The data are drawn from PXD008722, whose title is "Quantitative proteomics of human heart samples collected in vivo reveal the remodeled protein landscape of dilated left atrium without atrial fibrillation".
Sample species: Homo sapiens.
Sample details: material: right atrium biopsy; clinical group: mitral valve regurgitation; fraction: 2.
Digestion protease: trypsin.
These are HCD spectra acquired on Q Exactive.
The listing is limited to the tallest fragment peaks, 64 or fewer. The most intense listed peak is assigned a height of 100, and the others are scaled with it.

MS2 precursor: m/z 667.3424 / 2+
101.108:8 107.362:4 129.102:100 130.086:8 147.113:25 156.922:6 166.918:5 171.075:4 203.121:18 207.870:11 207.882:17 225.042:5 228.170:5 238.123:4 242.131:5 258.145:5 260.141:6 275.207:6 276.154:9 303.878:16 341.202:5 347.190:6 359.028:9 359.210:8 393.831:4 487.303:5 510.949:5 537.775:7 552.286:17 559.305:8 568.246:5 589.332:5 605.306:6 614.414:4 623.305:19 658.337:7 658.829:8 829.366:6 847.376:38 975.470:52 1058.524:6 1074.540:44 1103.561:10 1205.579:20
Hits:
1) KMVKDQQEAEK	0.99
Molecular formula: C55H96N16O20S | Calculated monoisotopic mass: 1332.6708 Da | Precursor mass error: -0.4 ppm | Cleavages seen: 7 of 10 | Protein match: Cytoplasmic dynein 1 heavy chain 1 (DYNC1H1, Q14204) | Protein's organism: Homo sapiens | Observed mass: 1332.670 Da | Residues whose order the peaks leave open: D5-E8
Peak assignments: {"101.108": "a1", "129.102": "y1-H2O", "130.086": "y1-NH3", "147.113": "y1", "228.170": "internal-VK", "242.131": "b2-H2O", "258.145": "y2-H2O", "260.141": "b2", "276.154": "y2", "341.202": "b3-H2O", "347.190": "y3", "359.210": "b3", "487.303": "b4", "537.775": "y9(2+)", "658.337": "precursor-H2O(2+)", "658.829": "precursor-NH3(2+)", "829.366": "y7-H2O", "847.376": "y7", "975.470": "y8", "1058.524": "b9", "1074.540": "y9", "1205.579": "y10"}